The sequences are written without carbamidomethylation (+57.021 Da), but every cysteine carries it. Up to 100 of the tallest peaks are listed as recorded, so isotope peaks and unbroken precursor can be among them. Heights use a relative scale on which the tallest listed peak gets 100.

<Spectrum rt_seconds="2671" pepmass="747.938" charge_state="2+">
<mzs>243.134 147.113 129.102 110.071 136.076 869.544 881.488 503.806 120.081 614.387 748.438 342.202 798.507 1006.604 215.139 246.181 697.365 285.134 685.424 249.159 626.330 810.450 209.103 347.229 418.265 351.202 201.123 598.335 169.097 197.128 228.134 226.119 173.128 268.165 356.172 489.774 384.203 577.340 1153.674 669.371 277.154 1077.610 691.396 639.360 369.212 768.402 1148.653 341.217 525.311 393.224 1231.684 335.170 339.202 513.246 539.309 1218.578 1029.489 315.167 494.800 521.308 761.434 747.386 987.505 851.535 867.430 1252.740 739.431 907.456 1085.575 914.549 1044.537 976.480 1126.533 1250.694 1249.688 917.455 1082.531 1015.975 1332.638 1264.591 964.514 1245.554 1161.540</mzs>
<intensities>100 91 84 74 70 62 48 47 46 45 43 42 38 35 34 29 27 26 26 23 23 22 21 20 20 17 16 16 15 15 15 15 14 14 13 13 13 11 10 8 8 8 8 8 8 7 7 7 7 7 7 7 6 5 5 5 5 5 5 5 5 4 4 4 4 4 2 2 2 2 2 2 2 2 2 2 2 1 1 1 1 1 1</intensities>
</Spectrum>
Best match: IEVFHALAPVATVK
Confidence in the match: very high, 99%
PTMs: none; Elemental formula: C71H115N17O18; Calculated monoisotopic mass: 1493.8606 Da; Share of listed intensity explained: 81%; Cleavages seen: 13 of 13; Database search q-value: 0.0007; Neutral mass: 1493.861 Da; Order not fixed by the main ion series: none
Peak assignments: 147.113 = y1+ +K, 246.181 = y2+ +V, 347.229 = y3+ +T, 418.265 = y4+ +A, 614.387 = y6+ +PV, 685.424 = y7+ +A, 798.507 = y8+ +L, 869.544 = y9+ +A, 1006.604 = y10+ +H, 503.806 = y10++, 1153.674 = y11+ +F, 577.340 = y11++, 1252.740 = y12+ +V, 691.396 = y13++ +E, 243.134 = b2+ +IE, 342.202 = b3+ +V, 626.330 = b5+ +FH, 697.365 = b6+ +A, 810.450 = b7+ +L, 881.488 = b8+ +A, 489.774 = b9++ +P, 1077.610 = b10+ +V, 539.309 = b10++, 1148.653 = b11+ +A, 1249.688 = b12+ +T, 129.102 = y1-H2O+, 851.535 = y9-H2O+, 494.800 = y10-H2O++, 1231.684 = b12-H2O+, 215.139 = a2+, 598.335 = a5+, 669.371 = a6+, 739.431 = parent-NH3++, 169.097 = internal-AP, 173.128 = internal-TV-CO, 197.128 = internal-PV, 201.123 = internal-TV, 209.103 = internal-HA, 268.165 = internal-APV, 285.134 = internal-FH, 339.202 = internal-APVA, 356.172 = internal-FHA, 369.212 = internal-PVAT, 384.203 = internal-VFH, 393.224 = internal-HALA, 513.246 = internal-EVFH, 110.071 = imm. H, 120.081 = imm. F, 1250.694 = b12+ isotope

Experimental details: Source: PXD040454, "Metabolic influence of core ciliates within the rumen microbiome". Source species: Capra hircus. Experimental condition: material: rumen fluid. Digestion of the proteins employed trypsin. The instrument used was Q Exactive HF.